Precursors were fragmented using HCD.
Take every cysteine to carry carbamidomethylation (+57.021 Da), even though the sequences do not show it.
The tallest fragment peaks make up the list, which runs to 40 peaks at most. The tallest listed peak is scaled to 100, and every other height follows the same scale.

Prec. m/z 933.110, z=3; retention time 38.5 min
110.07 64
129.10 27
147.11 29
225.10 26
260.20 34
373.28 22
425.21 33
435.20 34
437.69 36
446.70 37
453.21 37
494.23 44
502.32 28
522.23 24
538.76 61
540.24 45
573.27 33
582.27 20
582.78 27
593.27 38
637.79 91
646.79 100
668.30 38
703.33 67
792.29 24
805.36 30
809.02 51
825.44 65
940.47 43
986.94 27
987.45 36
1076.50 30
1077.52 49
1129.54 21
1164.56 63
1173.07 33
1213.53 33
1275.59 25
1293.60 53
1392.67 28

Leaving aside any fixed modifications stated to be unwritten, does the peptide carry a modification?
Yes, it carries acetylation on the N-terminus.

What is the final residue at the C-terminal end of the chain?
Lysine, K.

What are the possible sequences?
{"(+42.01)-VSSHSAGHSLASELVESHDGHEEIIK": "near certain"}

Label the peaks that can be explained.
immonium H 110.07; y1-H2O 129.10; y1 147.11; int(SH) 225.10; y2 260.20; y3 373.28; b4-H2O 435.20; b9-H2O++ 437.69; b9++ 446.70; b10-H2O++ 494.23; y4 502.32; b5-H2O 522.23; b11++ 538.76; b5 540.24; b12-H2O++ 573.27; b12++ 582.27; y10++ 582.78; b6-H2O 593.27; b13-H2O++ 637.79; b13++ 646.79; b7 668.30; b14++ 703.33; b8 805.36; y7 825.44; y8 940.47; b19++ 986.94; b10-H2O 987.45; b11 1076.50; y9 1077.52; y21++ 1129.54; y10 1164.56; y22++ 1173.07; y11-H2O 1275.59; y11 1293.60; y12 1392.67